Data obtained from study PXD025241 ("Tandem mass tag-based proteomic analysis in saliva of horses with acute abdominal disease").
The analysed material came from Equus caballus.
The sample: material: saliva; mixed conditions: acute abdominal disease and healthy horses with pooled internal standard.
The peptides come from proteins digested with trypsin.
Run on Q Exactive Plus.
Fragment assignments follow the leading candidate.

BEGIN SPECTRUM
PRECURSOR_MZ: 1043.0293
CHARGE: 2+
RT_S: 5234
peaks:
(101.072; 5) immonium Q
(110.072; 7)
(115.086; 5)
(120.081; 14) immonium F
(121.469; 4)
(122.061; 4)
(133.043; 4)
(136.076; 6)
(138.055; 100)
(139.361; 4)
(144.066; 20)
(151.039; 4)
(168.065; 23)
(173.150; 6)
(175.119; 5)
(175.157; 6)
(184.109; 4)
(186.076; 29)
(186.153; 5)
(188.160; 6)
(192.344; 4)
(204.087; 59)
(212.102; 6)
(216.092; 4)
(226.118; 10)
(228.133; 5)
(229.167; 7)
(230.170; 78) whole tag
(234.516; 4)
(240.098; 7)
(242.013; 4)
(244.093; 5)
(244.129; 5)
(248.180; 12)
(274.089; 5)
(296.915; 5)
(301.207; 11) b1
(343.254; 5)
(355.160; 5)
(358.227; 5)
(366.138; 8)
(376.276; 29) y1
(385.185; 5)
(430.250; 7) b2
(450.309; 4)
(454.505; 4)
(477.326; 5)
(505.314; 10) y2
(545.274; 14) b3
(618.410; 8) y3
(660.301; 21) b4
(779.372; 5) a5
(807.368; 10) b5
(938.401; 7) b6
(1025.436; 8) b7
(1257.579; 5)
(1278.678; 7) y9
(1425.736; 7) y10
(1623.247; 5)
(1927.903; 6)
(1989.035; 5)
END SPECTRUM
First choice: [+229.1629]-AEDDFMSSQNILEK[+229.1629], 99%
Calculated monoisotopic mass: 2084.0502 Da; Precursor error: -2.9 ppm; Explained intensity: 35%; Bonds covered: 10 of 13; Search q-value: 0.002; Species: Equus caballus; Measured neutral mass: 2084.044 Da